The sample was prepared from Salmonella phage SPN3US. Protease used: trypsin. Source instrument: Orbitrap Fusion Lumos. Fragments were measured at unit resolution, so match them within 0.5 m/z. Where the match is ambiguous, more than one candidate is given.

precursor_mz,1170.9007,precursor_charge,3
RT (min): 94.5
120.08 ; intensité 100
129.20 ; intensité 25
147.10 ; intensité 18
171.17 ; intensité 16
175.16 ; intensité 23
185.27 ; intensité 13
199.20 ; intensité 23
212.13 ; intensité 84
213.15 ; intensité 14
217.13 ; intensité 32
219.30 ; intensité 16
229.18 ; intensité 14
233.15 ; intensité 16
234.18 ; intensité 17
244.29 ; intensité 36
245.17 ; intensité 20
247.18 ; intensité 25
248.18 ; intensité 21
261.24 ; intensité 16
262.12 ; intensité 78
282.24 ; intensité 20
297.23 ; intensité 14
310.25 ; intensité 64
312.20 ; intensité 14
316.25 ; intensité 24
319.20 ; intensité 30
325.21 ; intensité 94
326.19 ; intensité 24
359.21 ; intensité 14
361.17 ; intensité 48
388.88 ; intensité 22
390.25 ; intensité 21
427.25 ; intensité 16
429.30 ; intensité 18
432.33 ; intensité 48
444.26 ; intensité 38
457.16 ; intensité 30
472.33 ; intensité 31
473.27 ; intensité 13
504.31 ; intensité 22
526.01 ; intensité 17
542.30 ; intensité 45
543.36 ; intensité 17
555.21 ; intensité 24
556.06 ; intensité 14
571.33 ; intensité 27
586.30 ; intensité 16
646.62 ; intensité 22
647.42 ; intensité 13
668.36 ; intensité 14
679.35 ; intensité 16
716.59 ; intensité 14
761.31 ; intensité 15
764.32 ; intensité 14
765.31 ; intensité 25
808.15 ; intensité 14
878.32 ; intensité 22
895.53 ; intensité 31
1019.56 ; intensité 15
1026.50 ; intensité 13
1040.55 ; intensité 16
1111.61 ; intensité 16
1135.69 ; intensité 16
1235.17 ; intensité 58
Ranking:
- [Gln->pyro-Glu]-QVVFNPNLFPYENMEGKIDRPEEYADIATK: highly likely, 90%
Formula: C159H236N38O50S; Mass error: -0.3 ppm; Explained intensity: 30%; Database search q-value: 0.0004; Precursor neutral mass: 3509.680 Da
Peak assignments: 147.10 is y1 +K; 248.18 is y2 +T; 319.20 is y3 +A; 432.33 is y4 +I; 1040.55 is y18++; 1235.17 is y21++ +PYE; 310.25 is b3 +[Gln->pyro-Glu]-QVV; 457.16 is b4 +F; 571.33 is b5 +N; 668.36 is b6 +P; 895.53 is b8 +NL; 282.24 is a3; 429.30 is a4; 1111.61 is a10; 120.08 is imm F